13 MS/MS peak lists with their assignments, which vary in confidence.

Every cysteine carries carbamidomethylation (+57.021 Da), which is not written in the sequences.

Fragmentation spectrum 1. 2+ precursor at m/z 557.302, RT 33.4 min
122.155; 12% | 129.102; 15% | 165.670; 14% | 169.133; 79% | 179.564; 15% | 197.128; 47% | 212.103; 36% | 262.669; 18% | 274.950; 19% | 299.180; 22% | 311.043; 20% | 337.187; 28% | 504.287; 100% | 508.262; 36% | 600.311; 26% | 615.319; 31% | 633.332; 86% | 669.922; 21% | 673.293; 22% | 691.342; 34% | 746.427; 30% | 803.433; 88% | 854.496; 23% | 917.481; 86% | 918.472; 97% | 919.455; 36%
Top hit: VPNGIEPM[+15.9949]LK
Confidence in the match: 90%
Runners-up: -
Protein's organism: Homo sapiens
Measured neutral mass: 1112.589 Da
Residues whose order the peaks leave open: V1-P2, G4-I5, P7-K10
Identified fragments:
y4+ 504.287
y7+ 803.433
y5+ 633.332
y8+ 917.481
a2+ 169.133
b2+ 197.128
internal PN 212.103
y5-H2O+ 615.319
y1-H2O+ 129.102

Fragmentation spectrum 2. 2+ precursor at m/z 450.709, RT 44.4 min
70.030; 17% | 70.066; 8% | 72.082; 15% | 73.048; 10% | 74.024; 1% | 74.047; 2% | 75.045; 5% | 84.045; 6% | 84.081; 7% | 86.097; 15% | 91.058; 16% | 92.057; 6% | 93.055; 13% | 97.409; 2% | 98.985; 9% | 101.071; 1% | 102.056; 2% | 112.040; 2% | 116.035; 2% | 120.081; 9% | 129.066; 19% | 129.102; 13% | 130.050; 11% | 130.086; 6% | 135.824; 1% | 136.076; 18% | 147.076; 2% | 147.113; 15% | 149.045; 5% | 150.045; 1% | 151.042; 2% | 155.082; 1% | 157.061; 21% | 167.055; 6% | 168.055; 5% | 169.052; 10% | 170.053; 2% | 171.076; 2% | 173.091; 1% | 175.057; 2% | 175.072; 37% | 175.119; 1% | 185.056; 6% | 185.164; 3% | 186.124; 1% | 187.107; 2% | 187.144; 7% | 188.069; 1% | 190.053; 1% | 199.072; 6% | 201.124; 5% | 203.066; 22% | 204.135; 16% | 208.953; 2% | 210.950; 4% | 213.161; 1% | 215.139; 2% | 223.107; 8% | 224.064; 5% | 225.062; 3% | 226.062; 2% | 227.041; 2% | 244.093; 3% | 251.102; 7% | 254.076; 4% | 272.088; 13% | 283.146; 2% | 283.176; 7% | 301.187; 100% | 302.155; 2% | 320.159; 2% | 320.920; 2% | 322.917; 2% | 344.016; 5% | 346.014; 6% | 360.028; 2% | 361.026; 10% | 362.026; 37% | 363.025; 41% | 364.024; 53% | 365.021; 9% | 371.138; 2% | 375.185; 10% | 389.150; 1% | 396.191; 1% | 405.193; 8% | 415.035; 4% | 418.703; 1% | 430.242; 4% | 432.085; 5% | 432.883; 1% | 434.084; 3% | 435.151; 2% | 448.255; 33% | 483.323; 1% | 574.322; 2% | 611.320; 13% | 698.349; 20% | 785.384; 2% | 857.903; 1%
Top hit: N[+0.9840]SSYFPGK
Confidence in the match: 99%
Runners-up: -
Protein's organism: Homo sapiens
Measured neutral mass: 899.403 Da
Residues whose order the peaks leave open: none
Identified fragments:
y3+ 301.187
a2+ 175.072
y4+ 448.255
b2+ 203.066
y6+ 698.349
Imm-Y 136.076
y2+ 204.135
y1+ 147.113
b3-H2O+ 272.088
y1-H2O+ 129.102
y5+ 611.320
Imm-F 120.081
Imm-P 70.066
y3-H2O+ 283.176
Imm-K-NH3 84.081
y1-NH3+ 130.086
b2-H2O+ 185.056
y4-H2O+ 430.242
b4-H2O+ 435.151
y7+ 785.384
y2-NH3+ 187.107
y2-H2O+ 186.124

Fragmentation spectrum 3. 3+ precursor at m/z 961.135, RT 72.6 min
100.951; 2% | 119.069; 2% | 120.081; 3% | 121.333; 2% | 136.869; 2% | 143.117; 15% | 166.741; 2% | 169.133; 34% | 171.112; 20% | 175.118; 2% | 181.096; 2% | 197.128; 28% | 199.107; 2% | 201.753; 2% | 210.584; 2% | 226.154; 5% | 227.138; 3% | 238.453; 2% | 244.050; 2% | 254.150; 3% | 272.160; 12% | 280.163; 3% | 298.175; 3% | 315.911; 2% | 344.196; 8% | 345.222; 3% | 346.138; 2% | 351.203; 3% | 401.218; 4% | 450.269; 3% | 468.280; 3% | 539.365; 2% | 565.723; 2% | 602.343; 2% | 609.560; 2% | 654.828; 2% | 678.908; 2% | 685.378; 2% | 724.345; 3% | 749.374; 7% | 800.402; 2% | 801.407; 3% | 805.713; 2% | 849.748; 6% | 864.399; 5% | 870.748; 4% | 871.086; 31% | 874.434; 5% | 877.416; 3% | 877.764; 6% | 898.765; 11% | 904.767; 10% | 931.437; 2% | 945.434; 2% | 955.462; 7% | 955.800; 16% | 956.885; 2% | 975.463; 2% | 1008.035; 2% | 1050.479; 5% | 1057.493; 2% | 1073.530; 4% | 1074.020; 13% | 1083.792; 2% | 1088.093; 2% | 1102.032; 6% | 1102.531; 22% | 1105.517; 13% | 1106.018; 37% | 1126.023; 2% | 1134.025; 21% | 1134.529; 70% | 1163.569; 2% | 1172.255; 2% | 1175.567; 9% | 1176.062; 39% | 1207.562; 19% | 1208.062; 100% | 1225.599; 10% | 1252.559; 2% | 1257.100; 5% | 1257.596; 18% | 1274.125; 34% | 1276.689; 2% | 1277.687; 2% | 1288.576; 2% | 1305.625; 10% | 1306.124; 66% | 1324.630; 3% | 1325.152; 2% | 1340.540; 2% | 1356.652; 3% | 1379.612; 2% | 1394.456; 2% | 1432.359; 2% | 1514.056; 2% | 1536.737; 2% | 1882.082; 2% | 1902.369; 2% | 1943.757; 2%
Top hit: GLTPVFGPYTRPSESELWDM[+15.9949]WAGIR
Confidence in the match: 99%
Runners-up: -
Protein's organism: Homo sapiens
Measured neutral mass: 2880.383 Da
Residues whose order the peaks leave open: G1-L2, P8-Y9, T10-E16, W21-A22, G23-I24
Identified fragments:
y19++ 1134.025
b2+ 171.112
y20++ 1207.562
prec-NH3+++ M+1 955.800
a2+ 143.117
y18++ 1105.517
b3+ 272.160
y22++ 1305.625
y20-CH4SO++ 1175.567
prec-NH3+++ 955.462
y6+ 749.374
y19-CH4SO++ 1102.032
y21++ 1257.100
y8+ 1050.479
y7+ 864.399
y22+++ 870.748
b5-H2O+ 450.269
Imm-F 120.081
b3-H2O+ 254.150
b5+ 468.280
b4-H2O+ 351.203
y3+ 345.222
y9+ 1163.569
y1+ 175.118
y6-CH4SO+ 685.378
y16++ 975.463
y5+ 602.343
y7-CH4SO+ 800.402

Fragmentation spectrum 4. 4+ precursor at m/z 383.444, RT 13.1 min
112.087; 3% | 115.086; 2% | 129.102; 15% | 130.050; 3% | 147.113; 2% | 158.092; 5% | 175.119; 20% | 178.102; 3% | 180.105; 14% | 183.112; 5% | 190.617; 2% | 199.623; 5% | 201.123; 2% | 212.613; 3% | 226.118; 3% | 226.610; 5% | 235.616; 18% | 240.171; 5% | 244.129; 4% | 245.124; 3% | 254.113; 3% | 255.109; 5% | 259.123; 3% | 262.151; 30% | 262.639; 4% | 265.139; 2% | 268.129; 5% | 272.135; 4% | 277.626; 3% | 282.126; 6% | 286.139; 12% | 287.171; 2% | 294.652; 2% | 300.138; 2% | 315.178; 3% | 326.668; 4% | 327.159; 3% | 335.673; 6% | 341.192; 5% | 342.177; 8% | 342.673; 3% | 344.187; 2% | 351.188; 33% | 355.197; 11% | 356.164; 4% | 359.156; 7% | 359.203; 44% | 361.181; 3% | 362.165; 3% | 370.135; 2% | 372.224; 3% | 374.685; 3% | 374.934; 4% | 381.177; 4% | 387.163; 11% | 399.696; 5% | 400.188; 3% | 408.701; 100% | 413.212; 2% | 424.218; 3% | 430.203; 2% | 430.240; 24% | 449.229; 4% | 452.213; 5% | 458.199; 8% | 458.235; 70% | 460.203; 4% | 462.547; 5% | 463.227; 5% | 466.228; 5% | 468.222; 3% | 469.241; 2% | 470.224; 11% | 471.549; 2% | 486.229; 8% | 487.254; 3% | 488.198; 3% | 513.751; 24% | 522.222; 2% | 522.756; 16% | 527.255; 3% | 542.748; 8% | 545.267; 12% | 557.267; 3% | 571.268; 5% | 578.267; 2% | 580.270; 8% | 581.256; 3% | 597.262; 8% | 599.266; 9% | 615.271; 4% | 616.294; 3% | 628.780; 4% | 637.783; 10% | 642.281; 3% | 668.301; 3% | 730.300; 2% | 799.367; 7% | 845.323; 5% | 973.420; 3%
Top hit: KKDDEVDRDAPSR
Confidence in the match: 99%
Runners-up: -
Protein's organism: Homo sapiens
Measured neutral mass: 1529.747 Da
Residues whose order the peaks leave open: none
Identified fragments:
y7++ 408.701
y8++ 458.235
y3+ 359.203
y6++ 351.188
y2+ 262.151
y4+ 430.240
y9-H2O++ 513.751
y1+ 175.119
b4-NH3++ 235.616
y9++ 522.756
b2++ 129.102
y3++ 180.105
y5+ 545.267
b4-NH3+ 470.224
internal DRD 387.163
b3-NH3+ 355.197
y11++ 637.783
b5-NH3+ 599.266
b9-NH3++ 542.748
y3-NH3+ 342.177
internal DRDA 458.199
y10++ 580.270
internal VDRD 486.229
internal KDD 359.156
y7-NH3+ 799.367
y7-H2O++ 399.696
b2-NH3+ 240.171
y3-H2O+ 341.192
y1-NH3+ 158.092
y10-H2O++ 571.268
internal DR 272.135
y11-H2O++ 628.780
y8-H2O++ 449.229
b4++ 244.129
y12+++ 468.222
internal KDDE 488.198
b5+ 616.294
y2-NH3+ 245.124
y6-NH3++ 342.673
b4+ 487.254
y7-NH3++ 400.188
Imm-R-NH3 112.087
b3-NH3++ 178.102
y5-H2O+ 527.255
b3+ 372.224
b5-NH3++ 300.138
b10-NH3++ 578.267
b4-H2O+ 469.241
y4-NH3+ 413.212

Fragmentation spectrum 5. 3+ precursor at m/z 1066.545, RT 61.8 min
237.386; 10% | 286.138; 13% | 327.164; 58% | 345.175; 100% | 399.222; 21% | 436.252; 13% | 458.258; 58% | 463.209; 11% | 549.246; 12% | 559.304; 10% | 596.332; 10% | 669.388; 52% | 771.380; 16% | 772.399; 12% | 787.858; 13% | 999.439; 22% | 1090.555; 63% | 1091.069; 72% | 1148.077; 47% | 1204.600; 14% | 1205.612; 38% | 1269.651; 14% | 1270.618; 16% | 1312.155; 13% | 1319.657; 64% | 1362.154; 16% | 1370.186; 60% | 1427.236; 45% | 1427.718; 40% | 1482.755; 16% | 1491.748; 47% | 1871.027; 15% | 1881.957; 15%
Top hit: SKELTTEIDNNIEQISSYKSEITELRR selected as M+1
Confidence in the match: 55%
Runners-up: other, probability 45%
Measured neutral mass: 3196.613 Da (M+1 peak)
Identified fragments:
b3+ 345.175
y22++ 1319.657
y18++ 1090.555
y23++ 1370.186
b4+ 458.258
b3-H2O+ 327.164
y19++ 1148.077
b7-H2O+ 771.380
b5+ 559.304

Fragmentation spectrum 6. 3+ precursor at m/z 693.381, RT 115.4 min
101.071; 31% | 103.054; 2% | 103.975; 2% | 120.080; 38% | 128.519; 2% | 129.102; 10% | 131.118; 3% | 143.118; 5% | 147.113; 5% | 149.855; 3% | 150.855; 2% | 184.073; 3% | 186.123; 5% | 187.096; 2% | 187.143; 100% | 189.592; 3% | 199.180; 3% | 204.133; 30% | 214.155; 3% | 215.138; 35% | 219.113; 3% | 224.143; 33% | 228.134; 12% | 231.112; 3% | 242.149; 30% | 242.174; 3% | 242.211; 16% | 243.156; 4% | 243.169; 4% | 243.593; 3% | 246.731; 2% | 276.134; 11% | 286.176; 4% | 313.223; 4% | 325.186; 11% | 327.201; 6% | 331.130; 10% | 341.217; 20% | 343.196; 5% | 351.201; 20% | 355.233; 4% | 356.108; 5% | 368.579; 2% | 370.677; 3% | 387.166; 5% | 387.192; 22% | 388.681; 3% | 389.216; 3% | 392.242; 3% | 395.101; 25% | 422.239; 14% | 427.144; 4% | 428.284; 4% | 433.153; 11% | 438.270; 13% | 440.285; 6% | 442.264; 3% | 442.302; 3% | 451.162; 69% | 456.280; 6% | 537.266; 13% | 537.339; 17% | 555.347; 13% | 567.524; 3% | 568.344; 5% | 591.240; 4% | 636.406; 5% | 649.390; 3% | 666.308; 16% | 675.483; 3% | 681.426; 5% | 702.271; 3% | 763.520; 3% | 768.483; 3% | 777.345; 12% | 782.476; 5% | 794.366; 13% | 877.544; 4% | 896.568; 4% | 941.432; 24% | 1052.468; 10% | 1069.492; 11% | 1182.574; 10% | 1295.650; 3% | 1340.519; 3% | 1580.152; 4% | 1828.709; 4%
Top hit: TLAGLVVQLLQFQEDAFGK selected as M+1
Confidence in the match: 90%
Runners-up: -
Protein's organism: Homo sapiens
Measured neutral mass: 2077.121 Da (M+1 peak)
Residues whose order the peaks leave open: T1-L2, V7-Q8
Identified fragments:
a2+ 187.143
Imm-F 120.080
b2+ 215.138
Imm-Q 101.071
internal QL 242.149
y2+ 204.133
y8+ 941.432
y3+ 351.201
internal VQL 341.217
b6-H2O+ 537.339
y6+ 666.308
y4+ 422.239
y7+ 794.366
b5-H2O+ 438.270
b6+ 555.347
y5+ 537.266
y7-NH3+ 777.345
internal VQ 228.134
b4-H2O+ 325.186
y9+ 1069.492
internal QF 276.134
y9-NH3+ 1052.468
y10+ 1182.574
y1-H2O+ 129.102
internal LVVQ 440.285
internal VVQ 327.201
b5+ 456.280
y2-H2O+ 186.123
b4+ 343.196
y1+ 147.113
b7-H2O+ 636.406
b8+ 782.476
a5+ 428.284
internal QLL 355.233
b9-H2O+ 877.544
b3+ 286.176
y11+ 1295.650
internal AF 219.113
internal LQF 389.216
internal QL-CO 214.155
y7-H2O++ 388.681

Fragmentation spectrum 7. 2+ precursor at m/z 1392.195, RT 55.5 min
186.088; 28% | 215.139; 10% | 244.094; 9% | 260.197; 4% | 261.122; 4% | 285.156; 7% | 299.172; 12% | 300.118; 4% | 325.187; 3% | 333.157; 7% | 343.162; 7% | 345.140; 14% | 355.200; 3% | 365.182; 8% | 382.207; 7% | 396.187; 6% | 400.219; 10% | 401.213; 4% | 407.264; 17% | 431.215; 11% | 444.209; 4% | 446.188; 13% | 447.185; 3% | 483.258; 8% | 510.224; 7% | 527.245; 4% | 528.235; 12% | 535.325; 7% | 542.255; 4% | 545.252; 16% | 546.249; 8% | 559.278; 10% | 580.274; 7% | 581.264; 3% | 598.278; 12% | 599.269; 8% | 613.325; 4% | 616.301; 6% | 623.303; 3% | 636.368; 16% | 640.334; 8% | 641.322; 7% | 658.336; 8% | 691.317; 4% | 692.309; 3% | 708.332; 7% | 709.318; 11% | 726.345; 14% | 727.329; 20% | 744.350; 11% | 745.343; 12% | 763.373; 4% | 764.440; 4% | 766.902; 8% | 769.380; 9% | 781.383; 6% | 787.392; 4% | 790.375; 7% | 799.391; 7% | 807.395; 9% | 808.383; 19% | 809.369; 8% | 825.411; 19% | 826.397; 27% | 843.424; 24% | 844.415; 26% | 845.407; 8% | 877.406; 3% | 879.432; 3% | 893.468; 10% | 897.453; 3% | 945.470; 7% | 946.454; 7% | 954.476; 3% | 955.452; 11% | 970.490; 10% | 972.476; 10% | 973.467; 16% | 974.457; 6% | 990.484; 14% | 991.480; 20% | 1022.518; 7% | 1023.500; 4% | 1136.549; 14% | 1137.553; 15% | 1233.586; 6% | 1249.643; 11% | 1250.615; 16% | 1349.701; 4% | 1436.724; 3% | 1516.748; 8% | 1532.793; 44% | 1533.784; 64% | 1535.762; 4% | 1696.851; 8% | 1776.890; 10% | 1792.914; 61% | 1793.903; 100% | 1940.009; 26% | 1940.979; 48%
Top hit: GQLTTDQVFPYPSVLN[+0.9840]EEQTQFLK
Confidence in the match: 98%
Runners-up: -
Protein's organism: Homo sapiens
Measured neutral mass: 2782.375 Da
Residues whose order the peaks leave open: G1-Q2, T5-D6, L23-K24
Identified fragments:
y15+ 1793.903
b14+ 1533.784
y16+ 1940.979
b2+ 186.088
b8-NH3+ 826.397
b8+ 843.424
b7-NH3+ 727.329
b8-H2O+ 825.411
y3+ 407.264
b11+ 1250.615
b9-NH3+ 973.467
y5+ 636.368
y9+ 1137.553
internal TDQ 345.140
b9+ 990.484
b7-H2O+ 726.345
internal TTDQ 446.188
b3+ 299.172
b6-H2O+ 598.278
b7+ 744.350
internal LTTD 431.215
b9-H2O+ 972.476
b4+ 400.219
y15-NH3+ 1776.890
internal LT 215.139
y7+ 893.468
internal DQ 244.094
y14+ 1696.851
b14-NH3+ 1516.748
b5-H2O+ 483.258
b6-NH3+ 599.269
internal DQV 343.162
y4+ 535.325
b4-H2O+ 382.207
y8+ 1022.518
b6+ 616.301
b11-NH3+ 1233.586
y2+ 260.197
internal PY 261.122
y6+ 764.440
internal TDQV 444.209
y11+ 1349.701
y12+ 1436.724
y15++ 897.453

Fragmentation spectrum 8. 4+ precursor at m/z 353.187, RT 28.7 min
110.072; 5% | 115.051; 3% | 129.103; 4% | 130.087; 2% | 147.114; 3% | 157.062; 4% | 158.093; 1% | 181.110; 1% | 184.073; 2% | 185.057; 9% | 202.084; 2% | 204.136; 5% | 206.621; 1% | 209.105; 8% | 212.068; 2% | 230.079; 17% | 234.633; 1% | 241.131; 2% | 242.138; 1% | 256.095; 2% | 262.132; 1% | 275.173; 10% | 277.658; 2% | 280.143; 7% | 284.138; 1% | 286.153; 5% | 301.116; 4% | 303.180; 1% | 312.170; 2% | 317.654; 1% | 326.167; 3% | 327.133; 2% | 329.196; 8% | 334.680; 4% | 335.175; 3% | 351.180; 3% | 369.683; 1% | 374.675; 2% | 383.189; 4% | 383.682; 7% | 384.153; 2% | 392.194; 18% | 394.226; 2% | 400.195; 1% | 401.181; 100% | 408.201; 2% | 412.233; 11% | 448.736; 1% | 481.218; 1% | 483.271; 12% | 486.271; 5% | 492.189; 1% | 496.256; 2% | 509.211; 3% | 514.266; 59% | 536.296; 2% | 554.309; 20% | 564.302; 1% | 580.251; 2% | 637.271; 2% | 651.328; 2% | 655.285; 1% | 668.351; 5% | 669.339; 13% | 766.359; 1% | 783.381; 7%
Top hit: REDLLN[+0.9840]NAAHAGK
Confidence in the match: 50%
Runners-up: REDLLNN[+0.9840]AAHAGK, probability 50%
The peaks do not settle the modification site.
Protein's organism: Homo sapiens
Measured neutral mass: 1408.719 Da
Identified fragments, taking the likeliest candidate:
b3+ 401.181
b4+ 514.266
y6+ 554.309
y8++ 392.194
internal N[+0.9840]N 230.079
y5+ 483.271
y4+ 412.233
y3+ 275.173
internal AH 209.105
internal AAH 280.143
y8-NH3++ 383.682
y8+ 783.381
y7+ 668.351
Imm-H 110.072
b2+ 286.153
a4+ 486.271
y2+ 204.136
y1-H2O+ 129.103
y7++ 334.680
internal N[+0.9840]NA 301.116
internal AAHA 351.180
y7-NH3++ 326.167
y1+ 147.114
b3-NH3+ 384.153
y6++ 277.658
y7-NH3+ 651.328
y4-H2O+ 394.226
y1-NH3+ 130.087
b4-H2O+ 496.256
internal N[+0.9840]N-CO 202.084
internal AH-CO 181.110
y5++ 242.138
y4++ 206.621
y9++ 448.736
y8-NH3+ 766.359

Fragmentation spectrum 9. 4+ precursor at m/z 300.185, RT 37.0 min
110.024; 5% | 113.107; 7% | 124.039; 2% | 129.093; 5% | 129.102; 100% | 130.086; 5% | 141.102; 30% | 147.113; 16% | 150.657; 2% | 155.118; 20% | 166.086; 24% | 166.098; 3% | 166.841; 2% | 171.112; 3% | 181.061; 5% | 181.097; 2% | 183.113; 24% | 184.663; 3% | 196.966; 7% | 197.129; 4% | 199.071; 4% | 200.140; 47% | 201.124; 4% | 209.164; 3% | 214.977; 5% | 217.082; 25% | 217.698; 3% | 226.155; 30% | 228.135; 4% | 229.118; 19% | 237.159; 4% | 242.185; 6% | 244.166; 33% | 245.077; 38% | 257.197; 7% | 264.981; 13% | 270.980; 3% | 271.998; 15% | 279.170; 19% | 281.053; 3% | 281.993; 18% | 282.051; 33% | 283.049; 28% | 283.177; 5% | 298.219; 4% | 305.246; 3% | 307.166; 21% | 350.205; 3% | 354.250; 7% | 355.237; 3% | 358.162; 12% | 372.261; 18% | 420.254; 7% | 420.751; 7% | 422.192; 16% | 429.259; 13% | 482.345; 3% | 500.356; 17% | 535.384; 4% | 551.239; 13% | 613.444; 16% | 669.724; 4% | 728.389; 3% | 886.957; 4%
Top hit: NILDEIKKPK
Confidence in the match: 99%
Runners-up: -
Protein's organism: Homo sapiens
Measured neutral mass: 1196.711 Da
Residues whose order the peaks leave open: N1-I2, D4-E5
Identified fragments:
y1-H2O+ 129.102
a2+ 200.140
y2+ 244.166
y2-H2O+ 226.155
y3+ 372.261
y4+ 500.356
y1+ 147.113
y5+ 613.444
y7++ 429.259
internal LDE 358.162
y3-H2O+ 354.250
y7-H2O++ 420.254
y1-NH3+ 130.086
b2+ 228.135
y4-H2O+ 482.345
y3-NH3+ 355.237

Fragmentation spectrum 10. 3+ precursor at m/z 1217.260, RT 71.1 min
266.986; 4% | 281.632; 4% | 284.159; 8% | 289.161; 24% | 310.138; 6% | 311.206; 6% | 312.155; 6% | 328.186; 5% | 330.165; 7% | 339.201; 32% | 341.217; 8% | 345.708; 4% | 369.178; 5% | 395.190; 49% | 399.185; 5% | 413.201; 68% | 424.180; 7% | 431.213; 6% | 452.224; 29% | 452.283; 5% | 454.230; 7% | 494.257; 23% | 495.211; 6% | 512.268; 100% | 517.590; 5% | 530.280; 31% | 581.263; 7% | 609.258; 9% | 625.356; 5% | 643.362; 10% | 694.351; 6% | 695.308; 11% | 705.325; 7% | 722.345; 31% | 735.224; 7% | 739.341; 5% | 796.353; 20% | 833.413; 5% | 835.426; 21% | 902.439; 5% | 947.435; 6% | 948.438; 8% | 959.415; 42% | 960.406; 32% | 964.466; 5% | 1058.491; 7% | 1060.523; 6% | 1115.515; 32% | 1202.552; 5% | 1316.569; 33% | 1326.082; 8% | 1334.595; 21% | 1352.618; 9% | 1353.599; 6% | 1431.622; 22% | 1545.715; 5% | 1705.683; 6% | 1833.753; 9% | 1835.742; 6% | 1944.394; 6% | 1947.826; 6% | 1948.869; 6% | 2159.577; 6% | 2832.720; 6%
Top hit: DITTVIPQIPPDNANIIECIDNSGVYTNEYGGR selected as M+1
Confidence in the match: 85%
Runners-up: other, probability 15%
Protein's organism: Homo sapiens
Measured neutral mass: 3648.758 Da (M+1 peak)
Residues whose order the peaks leave open: D1-T3, P7-I9, P10-I17, E18-I20, G31-R33
Identified fragments:
b5-H2O+ 512.268
b4-H2O+ 413.201
y8+ 959.415
y12+ 1316.569
y10+ 1115.515
internal IPQ 339.201
b5+ 530.280
y4+ 452.224
y3+ 289.161
y13+ 1431.622
y24++ 1334.595
y7+ 796.353
y6+ 695.308
b6+ 643.362
y16+ 1833.753
internal PPDNAN 609.258
y24-NH3++ 1326.082
internal NII 341.217
y9+ 1058.491
b3+ 330.165
y5+ 581.263
internal PPDN 424.180
b4+ 431.213
internal PPD 310.138
b3-H2O+ 312.155
y11+ 1202.552
b6-H2O+ 625.356
internal IPQI 452.283

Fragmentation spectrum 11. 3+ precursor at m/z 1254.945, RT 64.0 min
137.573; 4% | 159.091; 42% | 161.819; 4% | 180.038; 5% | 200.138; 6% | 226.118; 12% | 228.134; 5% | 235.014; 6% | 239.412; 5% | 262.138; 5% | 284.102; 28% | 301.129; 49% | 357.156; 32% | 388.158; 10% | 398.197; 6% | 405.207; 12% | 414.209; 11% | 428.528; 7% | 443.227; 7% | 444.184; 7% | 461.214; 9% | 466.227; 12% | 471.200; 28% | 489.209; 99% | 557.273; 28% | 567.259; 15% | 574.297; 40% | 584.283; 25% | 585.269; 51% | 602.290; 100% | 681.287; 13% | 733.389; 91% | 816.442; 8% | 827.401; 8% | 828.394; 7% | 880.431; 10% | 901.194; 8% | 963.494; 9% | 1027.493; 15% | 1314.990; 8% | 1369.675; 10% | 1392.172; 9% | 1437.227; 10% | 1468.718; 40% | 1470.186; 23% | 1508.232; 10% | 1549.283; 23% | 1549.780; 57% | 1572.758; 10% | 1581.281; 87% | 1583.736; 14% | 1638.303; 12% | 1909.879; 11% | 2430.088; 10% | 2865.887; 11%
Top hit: TSWNIPQPGEGDVREEALSTGGLDLIFM[+15.9949]PGLGFDK
Confidence in the match: 60%
Runners-up: other, probability 40%
Measured neutral mass: 3761.813 Da
Identified fragments:
b5+ 602.290
b4+ 489.209
y7+ 733.389
y30++ 1581.281
y30-CH4SO++ M+1 1549.780
b5-NH3+ 585.269
internal WN 301.129
Imm-W 159.091
a5+ 574.297
y28++ 1468.718
b3-H2O+ 357.156
b4-H2O+ 471.200
b5-H2O+ 584.283
y30-CH4SO++ 1549.283
y9+ 1027.493
b30-H2O++ 1583.736
y4+ 466.227
internal PQ 226.118
y30-NH3++ 1572.758
internal SWN 388.158
y8+ 880.431
y9-CH4SO+ 963.494
a4+ 461.214
b7+ 827.401
internal NI-CO 200.138
y2+ 262.138
internal NI 228.134

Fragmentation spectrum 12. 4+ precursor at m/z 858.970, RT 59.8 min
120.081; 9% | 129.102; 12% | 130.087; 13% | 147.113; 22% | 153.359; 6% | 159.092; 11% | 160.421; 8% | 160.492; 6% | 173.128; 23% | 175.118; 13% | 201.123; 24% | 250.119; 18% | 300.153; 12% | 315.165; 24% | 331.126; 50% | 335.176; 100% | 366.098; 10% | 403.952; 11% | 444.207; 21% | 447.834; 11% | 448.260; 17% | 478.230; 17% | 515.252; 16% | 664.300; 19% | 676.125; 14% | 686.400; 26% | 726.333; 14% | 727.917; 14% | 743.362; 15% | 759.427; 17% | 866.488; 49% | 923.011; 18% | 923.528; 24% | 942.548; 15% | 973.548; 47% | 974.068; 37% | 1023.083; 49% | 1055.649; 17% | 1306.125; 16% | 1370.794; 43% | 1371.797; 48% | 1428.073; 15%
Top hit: DSQIADILSTSGTVVTITIM[+15.9949]PAFIFEHIIKR
Confidence in the match: 90%
Runners-up: -
Protein's organism: Homo sapiens
Measured neutral mass: 3431.851 Da
Residues whose order the peaks leave open: D1-Q3, D6-I7, L8-V14, T18-I19, P21-F23, F25-K30
Identified fragments:
b3+ 331.126
y17++ 1023.083
y14++ 866.488
y11+ M+1 1371.797
y16++ 973.548
y11+ 1370.794
internal LS 201.123
internal LS-CO 173.128
b4+ 444.207
y15++ 923.011
y12++ 759.427
y8+ 1055.649
b5+ 515.252
y7+ 942.548
b7+ 743.362
b7-NH3+ 726.333
y1+ 175.118
internal IAD 300.153
Imm-F 120.081

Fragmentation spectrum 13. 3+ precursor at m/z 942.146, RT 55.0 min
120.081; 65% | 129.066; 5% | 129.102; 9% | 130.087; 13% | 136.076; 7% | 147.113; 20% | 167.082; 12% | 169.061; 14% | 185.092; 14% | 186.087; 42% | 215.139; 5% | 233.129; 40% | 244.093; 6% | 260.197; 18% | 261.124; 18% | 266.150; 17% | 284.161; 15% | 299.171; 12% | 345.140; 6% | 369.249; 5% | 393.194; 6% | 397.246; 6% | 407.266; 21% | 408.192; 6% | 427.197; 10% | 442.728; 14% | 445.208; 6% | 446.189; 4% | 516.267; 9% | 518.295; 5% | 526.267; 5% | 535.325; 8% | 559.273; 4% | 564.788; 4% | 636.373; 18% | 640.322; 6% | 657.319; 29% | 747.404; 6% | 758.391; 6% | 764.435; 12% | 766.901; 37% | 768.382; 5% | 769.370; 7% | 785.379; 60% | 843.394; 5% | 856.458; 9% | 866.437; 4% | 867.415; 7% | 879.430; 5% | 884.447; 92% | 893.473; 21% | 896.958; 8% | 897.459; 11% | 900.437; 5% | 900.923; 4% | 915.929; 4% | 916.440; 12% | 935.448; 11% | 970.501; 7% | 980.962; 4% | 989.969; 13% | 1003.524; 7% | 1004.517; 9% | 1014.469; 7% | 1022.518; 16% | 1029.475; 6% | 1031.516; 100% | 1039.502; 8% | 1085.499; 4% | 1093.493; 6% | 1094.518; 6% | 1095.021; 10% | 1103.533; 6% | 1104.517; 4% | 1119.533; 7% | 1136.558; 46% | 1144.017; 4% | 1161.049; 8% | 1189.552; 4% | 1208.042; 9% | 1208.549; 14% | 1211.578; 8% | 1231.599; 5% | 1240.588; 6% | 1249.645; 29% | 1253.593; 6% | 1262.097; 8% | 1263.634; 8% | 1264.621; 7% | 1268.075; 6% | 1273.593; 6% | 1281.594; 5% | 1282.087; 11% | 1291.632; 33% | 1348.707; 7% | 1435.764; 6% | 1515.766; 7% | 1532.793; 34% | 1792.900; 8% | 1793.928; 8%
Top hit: [+42.0106]-GQLTTDQVFPYPSVLNEEQTQFLK
Confidence in the match: 90%
Runners-up: -
Protein's organism: Homo sapiens
Measured neutral mass: 2823.416 Da
Residues whose order the peaks leave open: G1-V8, P10-Y11, P12-S13
Identified fragments:
Imm-F 120.081
y9+ 1136.558
y13++ 766.901
y13+ 1532.793
y10+ 1249.645
y3+ 407.266
y7+ 893.473
y1+ 147.113
y5+ 636.373
y2+ 260.197
internal PSV-H2O 266.150
y8+ 1022.518
internal PSV 284.161
y1-NH3+ 130.087
y6+ 764.435
y15++ M+1 897.459
y1-H2O+ 129.102
y4+ 535.325
y15++ 896.958
y15+ 1792.900
y13-NH3+ 1515.766
b8-H2O+ 867.415
Imm-Y 136.076
y16++ 970.501
y11+ 1348.707
y9-NH3+ 1119.533
y13-NH3++ 758.391
internal PSVL 397.246
internal TDQ 345.140
internal PYPS 445.208
y6-NH3+ 747.404
internal FPY 408.192
y4-NH3+ 518.295
internal TTDQ 446.189

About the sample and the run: Sample: Homo sapiens. The protease used was trypsin. Fragmentation used: HCD.